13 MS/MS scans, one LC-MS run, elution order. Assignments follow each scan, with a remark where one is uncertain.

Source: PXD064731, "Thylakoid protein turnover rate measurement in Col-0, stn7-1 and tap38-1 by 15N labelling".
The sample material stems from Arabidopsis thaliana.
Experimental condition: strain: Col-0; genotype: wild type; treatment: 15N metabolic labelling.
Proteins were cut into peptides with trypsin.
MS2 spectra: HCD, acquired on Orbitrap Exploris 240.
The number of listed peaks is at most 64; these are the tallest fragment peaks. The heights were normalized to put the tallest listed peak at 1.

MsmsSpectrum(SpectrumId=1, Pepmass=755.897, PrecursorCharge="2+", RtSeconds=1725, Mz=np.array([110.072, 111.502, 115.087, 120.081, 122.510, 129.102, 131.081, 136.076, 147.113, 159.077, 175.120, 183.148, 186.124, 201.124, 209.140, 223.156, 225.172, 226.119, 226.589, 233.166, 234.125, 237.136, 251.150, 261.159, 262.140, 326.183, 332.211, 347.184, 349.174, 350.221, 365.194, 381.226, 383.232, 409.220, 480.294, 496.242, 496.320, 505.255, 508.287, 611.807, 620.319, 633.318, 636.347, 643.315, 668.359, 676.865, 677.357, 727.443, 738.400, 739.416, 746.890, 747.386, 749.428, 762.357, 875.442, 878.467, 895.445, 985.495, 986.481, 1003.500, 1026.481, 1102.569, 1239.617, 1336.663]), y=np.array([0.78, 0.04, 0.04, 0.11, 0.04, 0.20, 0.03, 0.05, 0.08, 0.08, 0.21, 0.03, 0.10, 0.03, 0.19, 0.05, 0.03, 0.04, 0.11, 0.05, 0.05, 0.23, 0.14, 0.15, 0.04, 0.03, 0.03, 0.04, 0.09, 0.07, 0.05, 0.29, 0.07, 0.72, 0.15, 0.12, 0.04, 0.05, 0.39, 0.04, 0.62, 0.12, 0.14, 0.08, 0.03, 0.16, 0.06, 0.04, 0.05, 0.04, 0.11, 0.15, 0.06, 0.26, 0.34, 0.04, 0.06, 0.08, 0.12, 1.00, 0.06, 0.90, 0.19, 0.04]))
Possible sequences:
#1 SALHVQLEQC(cam)GLR - 99%
Order not fixed by the main ion series: S1-A2, C10-L12
Peak annotations: 110.072 [Imm-H]; 131.081 [a2]; 159.077 [b2]; 175.120 [y1]; 209.140 [internal-HV-CO]; 223.156 [internal-LH-CO]; 237.136 [internal-HV]; 251.150 [internal-LH]; 350.221 [internal-LHV]; 365.194 [internal-HVQ]; 381.226 [a4]; 409.220 [b4]; 480.294 [a5]; 505.255 [y4]; 508.287 [b5]; 611.807 [y10-NH3²⁺]; 620.319 [y10²⁺]; 633.318 [y5]; 636.347 [b6]; 676.865 [y11²⁺]; 746.890 [precursor-H2O²⁺]; 747.386 [precursor-NH3²⁺]; 749.428 [b7]; 762.357 [y6]; 875.442 [y7]; 878.467 [b8]; 985.495 [y8-H2O]; 986.481 [y8-NH3]; 1003.500 [y8]; 1102.569 [y9]; 1239.617 [y10]; 1336.663 [b12]

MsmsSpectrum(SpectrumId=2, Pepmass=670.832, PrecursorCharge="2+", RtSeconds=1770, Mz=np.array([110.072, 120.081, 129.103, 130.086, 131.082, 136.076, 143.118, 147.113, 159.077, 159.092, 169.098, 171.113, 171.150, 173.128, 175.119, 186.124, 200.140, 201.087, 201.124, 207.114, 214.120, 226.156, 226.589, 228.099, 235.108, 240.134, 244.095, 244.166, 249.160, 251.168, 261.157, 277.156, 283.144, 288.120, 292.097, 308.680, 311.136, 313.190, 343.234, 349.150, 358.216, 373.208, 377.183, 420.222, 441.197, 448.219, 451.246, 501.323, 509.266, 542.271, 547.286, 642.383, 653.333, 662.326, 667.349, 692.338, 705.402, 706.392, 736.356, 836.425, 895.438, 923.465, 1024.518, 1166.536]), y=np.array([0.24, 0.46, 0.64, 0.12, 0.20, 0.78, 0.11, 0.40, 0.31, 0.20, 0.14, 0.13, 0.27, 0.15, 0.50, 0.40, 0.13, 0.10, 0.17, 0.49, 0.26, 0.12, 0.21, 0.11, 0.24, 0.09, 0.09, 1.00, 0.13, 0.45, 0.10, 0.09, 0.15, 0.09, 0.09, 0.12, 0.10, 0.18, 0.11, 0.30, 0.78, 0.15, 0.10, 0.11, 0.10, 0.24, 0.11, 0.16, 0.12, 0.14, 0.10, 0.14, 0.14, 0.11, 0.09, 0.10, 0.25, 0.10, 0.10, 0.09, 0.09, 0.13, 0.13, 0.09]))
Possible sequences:
#1 TGSATSMPVTFNK - 99%
Order not fixed by the main ion series: T1-G2, S3-A4, P8-V9, T10-F11
Peak annotations: 120.081 [Imm-F]; 129.103 [y1-H2O]; 130.086 [y1-NH3]; 131.082 [a2]; 147.113 [y1]; 159.077 [b2]; 228.099 [b3-H2O]; 261.157 [y2]; 509.266 [y4]; 662.326 [precursor-NH3²⁺]; 705.402 [y6]; 836.425 [y7]; 923.465 [y8]; 1024.518 [y9]

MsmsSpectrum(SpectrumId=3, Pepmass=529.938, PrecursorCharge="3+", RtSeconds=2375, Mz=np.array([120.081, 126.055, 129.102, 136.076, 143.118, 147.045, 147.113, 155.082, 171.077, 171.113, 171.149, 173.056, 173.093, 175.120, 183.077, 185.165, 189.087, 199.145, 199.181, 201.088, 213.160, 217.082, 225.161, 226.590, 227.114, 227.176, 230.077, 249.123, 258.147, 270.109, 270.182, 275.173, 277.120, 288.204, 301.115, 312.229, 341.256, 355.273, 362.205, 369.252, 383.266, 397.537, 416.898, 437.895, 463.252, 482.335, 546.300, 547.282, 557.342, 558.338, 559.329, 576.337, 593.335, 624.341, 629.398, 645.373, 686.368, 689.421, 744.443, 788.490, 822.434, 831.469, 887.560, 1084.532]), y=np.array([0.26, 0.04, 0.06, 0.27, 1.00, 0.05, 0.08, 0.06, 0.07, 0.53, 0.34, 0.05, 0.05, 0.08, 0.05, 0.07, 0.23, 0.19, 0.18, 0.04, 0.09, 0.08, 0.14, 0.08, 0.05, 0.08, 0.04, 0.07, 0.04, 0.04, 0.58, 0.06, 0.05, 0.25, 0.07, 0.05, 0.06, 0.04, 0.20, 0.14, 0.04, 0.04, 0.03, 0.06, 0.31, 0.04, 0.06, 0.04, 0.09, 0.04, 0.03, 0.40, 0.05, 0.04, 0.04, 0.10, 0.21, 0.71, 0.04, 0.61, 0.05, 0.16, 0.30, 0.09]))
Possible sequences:
#1 SEGELVEAVDRDLR - 90%
Order not fixed by the main ion series: S1-E2, G3-E4, L5-D10, R11-D12
Peak annotations: 175.120 [y1]; 189.087 [a2]; 217.082 [b2]; 288.204 [y2]; 559.329 [y4]; 593.335 [y10²⁺]; 686.368 [y12²⁺]
Another precursor seems to contribute: GIVVLITSQK (2+), giving 147.113 [y1]; 171.113 [b2]; 270.182 [b3]; 275.173 [y2]; 362.205 [y3]; 369.252 [b4]; 463.252 [y4]; 482.335 [b5]; 576.337 [y5]; 689.421 [y6]; 788.490 [y7]; 887.560 [y8]

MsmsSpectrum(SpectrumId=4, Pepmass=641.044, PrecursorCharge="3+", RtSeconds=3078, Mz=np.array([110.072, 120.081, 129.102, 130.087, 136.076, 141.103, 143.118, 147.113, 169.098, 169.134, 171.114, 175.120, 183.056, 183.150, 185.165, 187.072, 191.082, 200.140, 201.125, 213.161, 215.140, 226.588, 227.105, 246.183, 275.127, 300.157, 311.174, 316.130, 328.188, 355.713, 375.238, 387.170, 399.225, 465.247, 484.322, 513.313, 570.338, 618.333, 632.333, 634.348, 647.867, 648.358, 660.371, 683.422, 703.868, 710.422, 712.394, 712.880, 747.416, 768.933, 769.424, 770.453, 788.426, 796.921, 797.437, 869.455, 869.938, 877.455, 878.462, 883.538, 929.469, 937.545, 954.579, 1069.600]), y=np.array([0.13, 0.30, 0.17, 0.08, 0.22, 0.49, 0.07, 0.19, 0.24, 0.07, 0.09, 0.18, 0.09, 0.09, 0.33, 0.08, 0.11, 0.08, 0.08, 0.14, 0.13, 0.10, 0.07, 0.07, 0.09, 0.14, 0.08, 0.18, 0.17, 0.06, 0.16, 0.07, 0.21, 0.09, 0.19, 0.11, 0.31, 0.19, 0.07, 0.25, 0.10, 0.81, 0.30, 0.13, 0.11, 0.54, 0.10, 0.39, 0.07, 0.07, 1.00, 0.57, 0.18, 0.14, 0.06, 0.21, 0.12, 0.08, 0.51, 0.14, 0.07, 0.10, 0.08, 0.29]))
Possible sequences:
#1 HHLFVPGPVNIPEPVIR - 90%
Order not fixed by the main ion series: L3-V5, P6-G7, P8-V9, N10-I11, P12-E13, P14-I16
Peak annotations: 110.072 [Imm-H]; 120.081 [Imm-F]; 175.120 [y1]; 275.127 [b2]; 355.713 [y6²⁺]; 484.322 [y4]; 634.348 [b5]; 710.422 [y6]; 788.426 [b7]; 937.545 [y8]

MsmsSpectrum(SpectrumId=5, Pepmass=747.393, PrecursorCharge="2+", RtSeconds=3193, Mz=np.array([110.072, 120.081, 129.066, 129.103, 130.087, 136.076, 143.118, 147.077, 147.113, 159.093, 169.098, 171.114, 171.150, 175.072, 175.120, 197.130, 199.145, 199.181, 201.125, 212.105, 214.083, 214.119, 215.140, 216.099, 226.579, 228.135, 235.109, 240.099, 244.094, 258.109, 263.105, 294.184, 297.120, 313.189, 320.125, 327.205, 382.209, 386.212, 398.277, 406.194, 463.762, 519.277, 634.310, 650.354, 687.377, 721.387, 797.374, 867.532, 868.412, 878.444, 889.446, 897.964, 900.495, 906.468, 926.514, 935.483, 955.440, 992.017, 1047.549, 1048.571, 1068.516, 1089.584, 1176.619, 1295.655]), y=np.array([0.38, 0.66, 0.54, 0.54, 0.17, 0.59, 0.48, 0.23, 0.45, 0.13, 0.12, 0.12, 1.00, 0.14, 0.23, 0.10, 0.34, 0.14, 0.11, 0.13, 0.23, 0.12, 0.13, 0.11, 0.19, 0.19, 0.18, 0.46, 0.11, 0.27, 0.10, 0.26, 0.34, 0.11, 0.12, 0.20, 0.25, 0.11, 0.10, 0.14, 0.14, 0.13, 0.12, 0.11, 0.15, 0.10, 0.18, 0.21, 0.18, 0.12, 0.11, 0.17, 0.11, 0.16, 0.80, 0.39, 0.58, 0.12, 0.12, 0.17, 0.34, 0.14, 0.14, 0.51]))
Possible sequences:
#1 VVGGLLSAYDLSGDK - 90%
Order not fixed by the main ion series: S12-D14
Peak annotations: 129.103 [y1-H2O]; 130.087 [y1-NH3]; 136.076 [Imm-Y]; 147.113 [y1]; 171.150 [a2]; 199.145 [b2]; 214.119 [internal-VGG]; 228.135 [internal-GGL]; 313.189 [b4]; 327.205 [internal-VGGL]; 406.194 [y4]; 519.277 [y5]; 634.310 [y6]; 797.374 [y7]; 868.412 [y8]; 955.440 [y9]; 1068.516 [y10]; 1295.655 [y13]

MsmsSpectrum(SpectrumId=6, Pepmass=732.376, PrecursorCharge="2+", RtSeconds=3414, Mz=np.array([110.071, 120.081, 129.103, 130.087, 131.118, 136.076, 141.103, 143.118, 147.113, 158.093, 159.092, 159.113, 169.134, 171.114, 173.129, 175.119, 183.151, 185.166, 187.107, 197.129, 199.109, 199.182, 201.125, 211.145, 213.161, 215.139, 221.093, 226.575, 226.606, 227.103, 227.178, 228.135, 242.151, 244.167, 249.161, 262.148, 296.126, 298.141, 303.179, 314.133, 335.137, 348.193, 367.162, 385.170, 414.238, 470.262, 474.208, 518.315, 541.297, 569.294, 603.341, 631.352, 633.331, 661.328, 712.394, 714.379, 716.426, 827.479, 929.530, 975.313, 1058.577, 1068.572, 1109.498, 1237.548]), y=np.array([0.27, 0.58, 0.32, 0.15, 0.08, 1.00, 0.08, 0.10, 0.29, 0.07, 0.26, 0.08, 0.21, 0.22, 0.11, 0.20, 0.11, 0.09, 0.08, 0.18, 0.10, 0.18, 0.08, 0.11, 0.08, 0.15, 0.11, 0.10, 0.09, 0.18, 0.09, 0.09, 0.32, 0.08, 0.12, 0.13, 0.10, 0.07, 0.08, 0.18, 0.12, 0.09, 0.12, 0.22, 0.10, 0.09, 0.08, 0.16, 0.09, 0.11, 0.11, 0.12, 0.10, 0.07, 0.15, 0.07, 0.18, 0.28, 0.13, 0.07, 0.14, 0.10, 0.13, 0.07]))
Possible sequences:
#1 YGNAENVIEDLVK - 99%
Order not fixed by the main ion series: Y1-G2, N6-V7, E9-V12
Peak annotations: 129.103 [y1-H2O]; 130.087 [y1-NH3]; 136.076 [Imm-Y]; 147.113 [y1]; 221.093 [b2]; 335.137 [b3]; 603.341 [y5]; 716.426 [y6]; 929.530 [y8]; 1058.577 [y9]

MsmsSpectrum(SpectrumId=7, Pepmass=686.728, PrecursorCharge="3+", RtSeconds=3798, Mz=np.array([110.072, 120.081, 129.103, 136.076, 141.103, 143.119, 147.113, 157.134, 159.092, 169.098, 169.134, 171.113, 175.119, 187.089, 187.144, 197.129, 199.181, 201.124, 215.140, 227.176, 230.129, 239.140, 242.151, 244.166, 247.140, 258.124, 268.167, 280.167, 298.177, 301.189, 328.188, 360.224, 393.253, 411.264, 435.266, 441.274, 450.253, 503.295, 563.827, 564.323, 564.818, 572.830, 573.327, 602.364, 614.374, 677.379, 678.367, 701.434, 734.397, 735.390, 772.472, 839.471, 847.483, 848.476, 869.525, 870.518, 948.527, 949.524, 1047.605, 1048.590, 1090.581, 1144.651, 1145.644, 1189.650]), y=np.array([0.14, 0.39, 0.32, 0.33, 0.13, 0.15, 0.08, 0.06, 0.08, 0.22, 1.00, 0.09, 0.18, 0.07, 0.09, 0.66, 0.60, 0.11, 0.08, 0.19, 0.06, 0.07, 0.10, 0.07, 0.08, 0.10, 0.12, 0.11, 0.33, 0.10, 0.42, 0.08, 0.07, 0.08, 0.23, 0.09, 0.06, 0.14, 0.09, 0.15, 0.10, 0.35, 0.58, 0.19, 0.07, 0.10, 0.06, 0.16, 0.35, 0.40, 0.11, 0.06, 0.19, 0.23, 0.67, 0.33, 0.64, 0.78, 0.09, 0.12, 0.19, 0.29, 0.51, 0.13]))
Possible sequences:
#1 KLEVTLGEYGVPAVVAAVSR - 90%
Order not fixed by the main ion series: K1-G10, A16-S19
Peak annotations: 136.076 [Imm-Y]; 175.119 [y1]; 435.266 [y9²⁺]; 503.295 [y5]; 602.364 [y6]; 701.434 [y7]; 772.472 [y8]; 869.525 [y9]; 1090.581 [b10]; 1189.650 [b11]

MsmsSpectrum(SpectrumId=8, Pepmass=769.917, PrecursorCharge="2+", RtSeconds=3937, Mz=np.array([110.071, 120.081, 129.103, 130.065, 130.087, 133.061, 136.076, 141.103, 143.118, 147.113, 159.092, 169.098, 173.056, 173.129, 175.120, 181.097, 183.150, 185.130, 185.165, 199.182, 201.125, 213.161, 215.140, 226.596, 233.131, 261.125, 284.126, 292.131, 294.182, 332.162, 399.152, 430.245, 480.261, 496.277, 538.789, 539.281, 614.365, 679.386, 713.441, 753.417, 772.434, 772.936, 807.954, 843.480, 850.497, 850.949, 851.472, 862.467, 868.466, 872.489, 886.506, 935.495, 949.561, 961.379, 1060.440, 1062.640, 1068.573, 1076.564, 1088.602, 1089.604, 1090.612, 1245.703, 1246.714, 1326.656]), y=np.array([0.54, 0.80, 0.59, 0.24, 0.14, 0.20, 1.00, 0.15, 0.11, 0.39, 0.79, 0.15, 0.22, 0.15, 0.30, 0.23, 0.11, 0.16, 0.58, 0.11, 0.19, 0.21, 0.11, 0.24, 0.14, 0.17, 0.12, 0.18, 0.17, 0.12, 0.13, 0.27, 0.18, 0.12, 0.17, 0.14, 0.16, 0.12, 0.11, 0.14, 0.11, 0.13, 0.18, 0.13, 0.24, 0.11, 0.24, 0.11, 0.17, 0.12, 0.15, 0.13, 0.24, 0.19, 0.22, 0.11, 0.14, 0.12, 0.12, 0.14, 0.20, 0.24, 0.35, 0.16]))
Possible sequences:
#1 IVEETVDQFFALK - 90%
Order not fixed by the main ion series: I1-V2, T5-V6, Q8-L12
Peak annotations: 120.081 [Imm-F]; 129.103 [y1-H2O]; 130.087 [y1-NH3]; 147.113 [y1]; 185.165 [a2]; 213.161 [b2]; 753.417 [y6]; 868.466 [y7]; 1068.573 [y9]; 1326.656 [y11]

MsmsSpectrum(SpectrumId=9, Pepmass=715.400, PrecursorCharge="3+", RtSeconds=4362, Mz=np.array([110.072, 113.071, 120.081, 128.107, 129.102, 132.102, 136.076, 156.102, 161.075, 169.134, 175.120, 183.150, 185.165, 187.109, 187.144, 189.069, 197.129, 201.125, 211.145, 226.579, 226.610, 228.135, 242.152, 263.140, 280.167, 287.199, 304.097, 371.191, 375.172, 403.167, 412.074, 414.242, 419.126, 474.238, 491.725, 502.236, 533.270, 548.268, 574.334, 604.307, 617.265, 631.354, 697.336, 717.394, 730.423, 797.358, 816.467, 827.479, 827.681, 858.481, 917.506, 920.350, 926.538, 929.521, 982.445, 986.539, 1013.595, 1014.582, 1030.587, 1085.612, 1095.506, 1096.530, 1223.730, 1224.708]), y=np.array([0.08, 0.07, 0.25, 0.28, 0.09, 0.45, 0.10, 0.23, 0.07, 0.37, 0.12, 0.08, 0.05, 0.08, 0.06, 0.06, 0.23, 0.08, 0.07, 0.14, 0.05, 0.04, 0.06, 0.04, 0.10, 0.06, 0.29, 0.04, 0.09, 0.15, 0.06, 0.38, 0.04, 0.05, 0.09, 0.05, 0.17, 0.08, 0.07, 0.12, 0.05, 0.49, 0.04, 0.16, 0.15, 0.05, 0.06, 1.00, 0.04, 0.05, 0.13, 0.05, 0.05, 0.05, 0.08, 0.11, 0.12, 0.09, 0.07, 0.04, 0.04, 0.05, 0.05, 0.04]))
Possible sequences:
#1 LAGVGVVSSFAAVGASNALNIAR - 45%
#2 LAGVGVVSSFAAVGASNALNLAR - 45%
Peak annotations, taking the likeliest candidate: 120.081 [Imm-F]; 175.120 [y1]; 242.152 [b3]; 858.481 [y8]; 917.506 [b10]; 929.521 [y9]; 986.539 [y10]; 1085.612 [y11]

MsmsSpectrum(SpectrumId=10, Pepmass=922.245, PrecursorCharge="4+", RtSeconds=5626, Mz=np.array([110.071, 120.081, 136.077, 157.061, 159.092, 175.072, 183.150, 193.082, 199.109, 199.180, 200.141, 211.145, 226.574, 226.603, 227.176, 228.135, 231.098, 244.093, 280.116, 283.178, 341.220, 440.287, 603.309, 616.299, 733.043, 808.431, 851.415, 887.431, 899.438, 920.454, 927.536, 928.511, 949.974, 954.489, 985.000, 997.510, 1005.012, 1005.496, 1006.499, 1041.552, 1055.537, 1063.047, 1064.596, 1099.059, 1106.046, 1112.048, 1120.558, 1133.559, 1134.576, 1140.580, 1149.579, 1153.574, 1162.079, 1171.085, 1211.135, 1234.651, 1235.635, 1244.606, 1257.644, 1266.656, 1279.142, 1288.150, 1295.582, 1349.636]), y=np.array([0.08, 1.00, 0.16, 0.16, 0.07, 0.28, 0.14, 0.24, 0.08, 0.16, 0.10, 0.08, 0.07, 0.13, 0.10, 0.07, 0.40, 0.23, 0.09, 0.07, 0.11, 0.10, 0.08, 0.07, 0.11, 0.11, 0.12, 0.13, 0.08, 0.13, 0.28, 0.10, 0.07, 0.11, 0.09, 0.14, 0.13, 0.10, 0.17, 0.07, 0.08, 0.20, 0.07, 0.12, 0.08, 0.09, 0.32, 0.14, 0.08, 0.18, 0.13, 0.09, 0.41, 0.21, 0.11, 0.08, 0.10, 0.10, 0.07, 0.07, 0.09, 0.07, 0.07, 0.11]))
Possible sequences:
#1 LIPTPQNLVTSTPLTTTYESFFGLHPLSQVLDR - 90%
Order not fixed by the main ion series: P3-T12, P13-L14, Y18-E19, S20-L24, P26-R33
Peak annotations: 110.071 [Imm-H]; 120.081 [Imm-F]; 136.077 [Imm-Y]; 199.180 [a2]; 227.176 [b2]; 341.220 [internal-QVL]; 808.431 [y14²⁺]; 927.536 [y8]; 954.489 [y16²⁺]; 1005.012 [y17²⁺]; 1055.537 [y18²⁺]; 1064.596 [y9]; 1106.046 [y19²⁺]; 1153.574 [y20-H2O²⁺]; 1211.135 [y21²⁺]

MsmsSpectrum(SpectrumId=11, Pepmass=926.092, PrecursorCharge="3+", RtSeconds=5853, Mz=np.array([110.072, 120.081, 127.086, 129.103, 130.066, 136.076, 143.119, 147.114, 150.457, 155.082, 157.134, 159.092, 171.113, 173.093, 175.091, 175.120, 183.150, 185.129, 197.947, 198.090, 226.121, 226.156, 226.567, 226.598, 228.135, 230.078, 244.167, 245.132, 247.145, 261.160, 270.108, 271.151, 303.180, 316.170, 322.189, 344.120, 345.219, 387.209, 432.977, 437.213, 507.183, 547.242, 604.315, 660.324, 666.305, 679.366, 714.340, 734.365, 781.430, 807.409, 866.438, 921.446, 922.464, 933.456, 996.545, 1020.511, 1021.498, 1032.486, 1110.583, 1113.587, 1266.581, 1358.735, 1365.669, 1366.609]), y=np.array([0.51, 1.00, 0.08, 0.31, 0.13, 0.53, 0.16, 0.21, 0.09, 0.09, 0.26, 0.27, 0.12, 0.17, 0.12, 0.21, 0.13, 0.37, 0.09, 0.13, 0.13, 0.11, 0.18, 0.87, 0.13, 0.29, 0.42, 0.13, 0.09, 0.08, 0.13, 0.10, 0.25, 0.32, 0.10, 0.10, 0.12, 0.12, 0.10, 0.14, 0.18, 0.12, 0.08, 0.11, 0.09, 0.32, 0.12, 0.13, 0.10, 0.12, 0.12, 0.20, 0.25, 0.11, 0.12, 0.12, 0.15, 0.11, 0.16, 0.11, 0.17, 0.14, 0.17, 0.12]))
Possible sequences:
#1 DNNYIYEPSDTVVDMVNFLEDQR - 99%
Order not fixed by the main ion series: D1-N2, I5-V12, D14-M15, E20-D21
Peak annotations: 120.081 [Imm-F]; 136.076 [Imm-Y]; 175.120 [y1]; 230.078 [b2]; 303.180 [y2]; 344.120 [b3]; 507.183 [b4]; 547.242 [y4]; 660.324 [y5]; 807.409 [y6]; 921.446 [y7]; 1020.511 [y8]; 1266.581 [y10]; 1365.669 [y11]

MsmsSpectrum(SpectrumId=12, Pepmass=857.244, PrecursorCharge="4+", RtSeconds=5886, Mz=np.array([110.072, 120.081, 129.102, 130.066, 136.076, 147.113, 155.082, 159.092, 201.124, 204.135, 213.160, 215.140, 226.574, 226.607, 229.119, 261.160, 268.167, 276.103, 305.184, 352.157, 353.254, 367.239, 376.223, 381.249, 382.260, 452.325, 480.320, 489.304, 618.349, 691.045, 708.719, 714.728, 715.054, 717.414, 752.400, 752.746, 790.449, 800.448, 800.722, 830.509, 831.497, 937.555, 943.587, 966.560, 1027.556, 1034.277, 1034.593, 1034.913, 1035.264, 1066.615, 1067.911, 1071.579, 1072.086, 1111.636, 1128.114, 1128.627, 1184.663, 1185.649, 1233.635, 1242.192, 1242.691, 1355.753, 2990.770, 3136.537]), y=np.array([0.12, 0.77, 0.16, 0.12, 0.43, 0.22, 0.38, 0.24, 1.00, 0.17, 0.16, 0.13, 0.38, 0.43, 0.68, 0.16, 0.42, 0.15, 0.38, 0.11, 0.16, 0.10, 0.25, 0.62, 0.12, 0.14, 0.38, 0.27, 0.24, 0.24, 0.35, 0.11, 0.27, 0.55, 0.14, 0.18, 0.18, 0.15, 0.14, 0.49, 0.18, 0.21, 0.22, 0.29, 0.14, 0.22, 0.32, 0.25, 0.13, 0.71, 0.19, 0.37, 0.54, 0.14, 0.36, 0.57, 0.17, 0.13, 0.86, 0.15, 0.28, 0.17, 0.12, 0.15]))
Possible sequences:
#1 VEPGFSPFSERINGRIAGLGLTALLLVELATGK - 90%
Order not fixed by the main ion series: V1-E2, G4-A23
Peak annotations: 120.081 [Imm-F]; 129.102 [y1-H2O]; 147.113 [y1]; 201.124 [a2]; 204.135 [y2]; 229.119 [b2]; 305.184 [y3]; 376.223 [y4]; 489.304 [y5]; 618.349 [y6]; 717.414 [y7]; 830.509 [y8]; 943.587 [y9]; 1034.277 [y30³⁺]; 1066.615 [y31³⁺]; 1185.649 [b23²⁺]; 1242.192 [b24²⁺]; 1242.691 [b24²⁺+i]

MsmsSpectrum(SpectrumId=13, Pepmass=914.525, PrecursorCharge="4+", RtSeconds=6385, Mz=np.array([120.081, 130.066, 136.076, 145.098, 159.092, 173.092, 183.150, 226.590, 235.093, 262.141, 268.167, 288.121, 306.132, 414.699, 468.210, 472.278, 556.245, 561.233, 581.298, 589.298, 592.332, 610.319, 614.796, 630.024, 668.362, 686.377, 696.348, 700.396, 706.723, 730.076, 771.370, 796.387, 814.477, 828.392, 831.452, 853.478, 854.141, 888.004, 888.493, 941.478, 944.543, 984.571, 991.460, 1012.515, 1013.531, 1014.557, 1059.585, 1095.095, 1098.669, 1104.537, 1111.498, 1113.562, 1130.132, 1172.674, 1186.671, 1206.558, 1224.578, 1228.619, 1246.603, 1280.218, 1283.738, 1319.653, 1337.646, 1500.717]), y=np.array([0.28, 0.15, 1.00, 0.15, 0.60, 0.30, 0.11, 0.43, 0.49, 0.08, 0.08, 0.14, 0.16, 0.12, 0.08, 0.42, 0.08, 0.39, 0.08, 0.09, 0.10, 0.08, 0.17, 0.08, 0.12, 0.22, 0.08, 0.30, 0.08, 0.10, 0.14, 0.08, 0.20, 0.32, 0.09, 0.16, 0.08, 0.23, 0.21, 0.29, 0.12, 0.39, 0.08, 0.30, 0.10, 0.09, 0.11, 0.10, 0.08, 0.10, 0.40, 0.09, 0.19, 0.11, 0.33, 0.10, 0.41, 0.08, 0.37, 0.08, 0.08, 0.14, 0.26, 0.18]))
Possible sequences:
#1 FQNPFRRPVATTVFLIGTAAALWLGIGATLPIDK - 90%
Order not fixed by the main ion series: F1-F14, G17-A20, G25-I26, G27-L30, P31-I32, D33-K34
Peak annotations: 120.081 [Imm-F]; 159.092 [Imm-W]; 262.141 [y2]; 268.167 [internal-PVA]; 472.278 [y4]; 592.332 [b15³⁺]; 630.024 [b16³⁺]; 730.076 [b20³⁺]; 814.477 [y8]; 831.452 [b14²⁺]; 853.478 [b23³⁺]; 888.004 [b15²⁺]; 944.543 [b16²⁺]; 984.571 [y10]; 1014.557 [b18-H2O²⁺]; 1130.132 [b21²⁺]; 1186.671 [b22²⁺]; 1283.738 [y12]